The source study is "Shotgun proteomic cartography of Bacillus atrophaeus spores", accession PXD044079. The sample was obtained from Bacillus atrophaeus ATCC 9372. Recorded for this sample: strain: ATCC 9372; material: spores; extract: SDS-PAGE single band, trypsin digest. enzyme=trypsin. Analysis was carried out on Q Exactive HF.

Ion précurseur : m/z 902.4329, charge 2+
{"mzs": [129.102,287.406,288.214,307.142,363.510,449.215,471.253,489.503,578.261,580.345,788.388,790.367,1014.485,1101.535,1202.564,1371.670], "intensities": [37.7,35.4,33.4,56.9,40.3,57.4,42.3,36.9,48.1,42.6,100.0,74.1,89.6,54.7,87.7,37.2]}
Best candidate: KAGVDMTSPEPIEAAC(+57.02)K
Assignment confidence: 99%
Other contenders: -
Modifications: carbamidomethylation on C16
Error: -1.7 ppm
Organism: Bacillus atrophaeus
Peak assignments: 307.142: y2, 449.215: y4, 578.261: y5, 788.388: y7, 1014.485: y9, 1202.564: y11, 471.253: b5, 790.367: b8, 129.102: y1-H2O